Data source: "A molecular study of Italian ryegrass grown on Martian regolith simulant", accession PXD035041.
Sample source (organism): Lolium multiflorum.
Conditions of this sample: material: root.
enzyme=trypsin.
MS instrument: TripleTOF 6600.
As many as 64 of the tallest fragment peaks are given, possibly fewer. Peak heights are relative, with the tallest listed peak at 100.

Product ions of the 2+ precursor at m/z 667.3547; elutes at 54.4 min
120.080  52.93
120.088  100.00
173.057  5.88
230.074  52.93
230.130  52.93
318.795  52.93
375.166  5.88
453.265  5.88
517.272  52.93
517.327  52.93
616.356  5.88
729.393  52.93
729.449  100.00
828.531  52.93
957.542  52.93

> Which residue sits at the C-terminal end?
Lysine, written K.

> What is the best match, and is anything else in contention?
DGGFEVIVAAVEK
Posterior probability: 0.99

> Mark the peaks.
  729.449 y7
  120.080 imm(F)
  230.074 b3
  828.531 y8
  957.542 y9
  173.057 b2
  616.356 y6

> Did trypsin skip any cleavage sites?
No missed cleavages.

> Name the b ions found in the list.
b2 and b3.

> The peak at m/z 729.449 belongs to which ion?
m/z 729.449 is identified as y7, representing the last 7 residues (IVAAVEK), charge 1+.